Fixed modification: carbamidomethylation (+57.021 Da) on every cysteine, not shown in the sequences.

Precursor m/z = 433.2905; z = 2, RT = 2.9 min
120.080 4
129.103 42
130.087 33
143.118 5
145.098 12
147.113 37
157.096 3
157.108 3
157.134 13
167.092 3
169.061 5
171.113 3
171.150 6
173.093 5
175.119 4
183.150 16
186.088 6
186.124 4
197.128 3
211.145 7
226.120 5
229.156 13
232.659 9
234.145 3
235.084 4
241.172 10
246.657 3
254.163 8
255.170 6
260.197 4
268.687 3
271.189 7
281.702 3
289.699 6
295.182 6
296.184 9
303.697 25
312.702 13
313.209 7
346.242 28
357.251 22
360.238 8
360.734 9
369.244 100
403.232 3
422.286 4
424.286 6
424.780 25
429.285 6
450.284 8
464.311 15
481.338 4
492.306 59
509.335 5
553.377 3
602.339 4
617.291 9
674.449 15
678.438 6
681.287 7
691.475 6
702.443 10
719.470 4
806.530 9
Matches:
1) RRPVPIK	90%
PTMs: none
Elemental formula: C39H72N14O8
Intensity explained: 46%
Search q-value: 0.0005
Order not fixed by the main ion series: P3-V4
What each peak is: 147.11 y1; 260.20 y2; 357.25 y3; 553.38 y5; 313.21 b2; 509.34 b4; 255.17 b4^2+; 303.70 b5^2+; 719.47 b6; 360.24 b6^2+; 129.10 y1-18; 130.09 y1-17; 296.18 b2-17; 492.31 b4-17; 246.66 b4-17^2+; 295.18 b5-17^2+; 702.44 b6-17; 481.34 a4; 691.48 a6; 424.29 prec-18^2+; 424.78 prec-17^2+; 450.28 int(RPVP)

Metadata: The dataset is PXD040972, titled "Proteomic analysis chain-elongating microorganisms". A chain-elongating enrichment culture dominated by Clostridium kluyveri was grown in batch bioreactors with ethanol as the only substrate (or with added acetate or butyrate) to test whether the catabolic stoichiometry shifts, for example to direct ethanol-to-hexanoate conversion. Whole-cell shotgun proteomics compared biomass from the inoculum with samples taken at the start of later metabolic phases of the ethanol-only batch, each injected in technical replicate. The sample: organism: Clostridium kluyveri-dominated enrichment culture; material: cell pellet; medium: mineral medium. Digested with trypsin. Instrument = Q Exactive; fragmentation = HCD.